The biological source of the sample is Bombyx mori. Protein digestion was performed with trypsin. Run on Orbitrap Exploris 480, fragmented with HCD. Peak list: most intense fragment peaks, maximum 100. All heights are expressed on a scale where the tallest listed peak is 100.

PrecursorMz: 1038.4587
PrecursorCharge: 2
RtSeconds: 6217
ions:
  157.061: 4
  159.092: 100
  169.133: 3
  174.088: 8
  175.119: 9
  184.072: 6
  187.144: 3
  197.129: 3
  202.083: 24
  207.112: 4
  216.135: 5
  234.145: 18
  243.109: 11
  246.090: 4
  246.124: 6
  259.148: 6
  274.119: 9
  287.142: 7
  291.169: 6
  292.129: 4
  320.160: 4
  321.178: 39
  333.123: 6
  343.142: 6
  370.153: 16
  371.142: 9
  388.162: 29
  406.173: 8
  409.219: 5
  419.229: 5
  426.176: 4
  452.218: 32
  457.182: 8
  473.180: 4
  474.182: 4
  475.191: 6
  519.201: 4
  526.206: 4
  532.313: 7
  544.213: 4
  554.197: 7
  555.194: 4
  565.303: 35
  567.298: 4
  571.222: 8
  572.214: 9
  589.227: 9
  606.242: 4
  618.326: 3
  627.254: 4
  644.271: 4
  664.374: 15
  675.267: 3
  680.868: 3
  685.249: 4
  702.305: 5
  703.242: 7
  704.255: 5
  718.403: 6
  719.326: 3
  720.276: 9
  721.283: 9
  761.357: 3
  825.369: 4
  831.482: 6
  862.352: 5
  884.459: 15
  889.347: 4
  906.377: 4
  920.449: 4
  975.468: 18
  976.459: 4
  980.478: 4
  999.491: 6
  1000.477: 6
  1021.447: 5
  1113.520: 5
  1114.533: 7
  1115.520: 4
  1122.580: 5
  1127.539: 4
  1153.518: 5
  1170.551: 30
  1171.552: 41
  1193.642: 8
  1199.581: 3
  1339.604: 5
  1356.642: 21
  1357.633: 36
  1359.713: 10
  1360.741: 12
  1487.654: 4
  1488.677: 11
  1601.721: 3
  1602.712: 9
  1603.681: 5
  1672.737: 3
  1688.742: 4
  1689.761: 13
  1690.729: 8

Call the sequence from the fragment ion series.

The precursor at m/z 1038.4587 with charge 2+ has a neutral mass of 2074.903 Da.

y-ion ladder, read starting at the C-terminus, from H2O plus a proton (19.018):
y2 234.145: +215.127 = a gap consistent with K + S
y3 321.178: +87.033 = S
y4 452.218: +131.040 = M
y5 565.303: +113.085 = L/I
y6 664.374: +99.071 = V
y8 884.459: +220.085 = a gap consistent with G + Y
y9 999.491: +115.032 = D
y10 1113.520: +114.029 = N
y11 1170.551: +57.031 = G
y12 1356.642: +186.091 = W
y14 1601.721: +245.079 = a gap consistent with M + N
y15 1688.742: +87.021 = S
Intact peptide (MH+) less the final y ion: 387.17 = a gap, left open

b ladder as read from the N-terminus, with a proton (1.007) as the base:
b2 202.083: +201.076 = a gap consistent with N + S
b3 388.162: +186.079 = W
b4 475.191: +87.029 = S
b5 589.227: +114.036 = N
b6 720.276: +131.049 = M

Together the steps give {201.076}WSNMWGND{220.085}VLMS{215.127}, with each open stretch written as its mass. Mass does not tell L from I, so L stands for either.

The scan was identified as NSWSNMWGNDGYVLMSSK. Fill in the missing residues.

The gap of 201.076 is NS, calculated 201.075.
The gap of 220.085 is GY, calculated 220.085.
The gap of 215.127 is SK, calculated 215.127.
Calculated mass 2074.888 Da; observed 2074.903 Da.

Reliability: probable
Fragment ions:
| m/z | ion |
|---|---|
| 159.09 | Imm-W |
| 174.09 | a2 |
| 184.07 | b2-H2O |
| 202.08 | b2 |
| 216.14 | y2-H2O |
| 234.15 | y2 |
| 246.09 | internal NM |
| 246.12 | internal SW-CO |
| 274.12 | internal SW |
| 320.16 | internal GYV |
| 321.18 | y3 |
| 333.12 | internal SNM |
| 370.15 | b3-H2O |
| 371.14 | b3-NH3 |
| 388.16 | b3 |
| 452.22 | y4 |
| 457.18 | b4-H2O |
| 473.18 | internal WGND |
| 475.19 | b4 |
| 519.20 | internal WSNM |
| 565.30 | y5 |
| 571.22 | b5-H2O |
| 572.21 | b5-NH3 |
| 589.23 | b5 |
| 664.37 | y6 |
| 703.24 | b6-NH3 |
| 720.28 | b6 |
| 884.46 | y8 |
| 889.35 | b7-NH3 |
| 999.49 | y9 |
| 1113.52 | y10 |
| 1114.53 | y10 M+1 |
| 1153.52 | y11-NH3 |
| 1170.55 | y11 |
| 1171.55 | y11 M+1 |
| 1339.60 | y12-NH3 |
| 1356.64 | y12 |
| 1487.65 | y13 |
| 1601.72 | y14 |
| 1688.74 | y15 |